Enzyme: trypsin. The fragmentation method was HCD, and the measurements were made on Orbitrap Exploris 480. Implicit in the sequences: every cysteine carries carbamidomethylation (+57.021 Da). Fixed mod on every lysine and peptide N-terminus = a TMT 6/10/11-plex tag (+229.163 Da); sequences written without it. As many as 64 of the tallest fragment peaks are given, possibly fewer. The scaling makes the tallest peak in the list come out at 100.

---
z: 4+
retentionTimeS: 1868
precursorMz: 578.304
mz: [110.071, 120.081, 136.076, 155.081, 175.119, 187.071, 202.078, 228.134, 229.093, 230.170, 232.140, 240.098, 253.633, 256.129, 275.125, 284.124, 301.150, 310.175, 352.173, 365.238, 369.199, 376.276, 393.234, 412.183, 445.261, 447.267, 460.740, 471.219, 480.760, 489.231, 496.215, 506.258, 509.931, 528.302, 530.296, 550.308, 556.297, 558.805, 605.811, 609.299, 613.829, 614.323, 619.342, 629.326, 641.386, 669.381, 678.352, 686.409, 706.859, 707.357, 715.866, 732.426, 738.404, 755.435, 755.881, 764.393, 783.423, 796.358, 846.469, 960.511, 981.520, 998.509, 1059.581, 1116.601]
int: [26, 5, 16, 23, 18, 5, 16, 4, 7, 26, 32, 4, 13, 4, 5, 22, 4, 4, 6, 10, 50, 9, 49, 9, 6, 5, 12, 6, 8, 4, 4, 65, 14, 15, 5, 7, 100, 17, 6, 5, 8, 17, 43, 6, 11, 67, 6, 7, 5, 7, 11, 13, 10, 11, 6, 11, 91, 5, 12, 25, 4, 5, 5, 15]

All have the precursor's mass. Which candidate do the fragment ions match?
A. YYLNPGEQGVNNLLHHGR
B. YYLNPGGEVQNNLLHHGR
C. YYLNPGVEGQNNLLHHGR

Best fit: A
Matching the b and y ions to the spectrum gives 22 for A, 18 for B and 18 for C.

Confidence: confident
Assigned peaks:
110.071: H immonium
136.076: Y immonium
155.081: int. PG
175.119: y1
187.071: int. GE
228.134: int. LN
229.093: int. NN
230.170: tag ion
232.140: y2
253.633: y4^2
275.125: int. HH
284.124: int. PGE
310.175: y5^2
352.173: y3-NH3
365.238: a1
369.199: y3
393.234: b1
412.183: int. PGEQ
480.760: y8^2
489.231: y4-NH3
506.258: y4
509.931: y14^3
528.302: a2
530.296: y9^2
556.297: b2
558.805: y10^2
614.323: y11-NH3^2
619.342: y5
641.386: a3
669.381: b3
678.352: y12-H2O^2
706.859: y13-H2O^2
707.357: y13-NH3^2
715.866: y13^2
732.426: y6
755.881: y14-NH3^2
764.393: y14^2
783.423: b4
846.469: y7
960.511: y8
1059.581: y9
1116.601: y10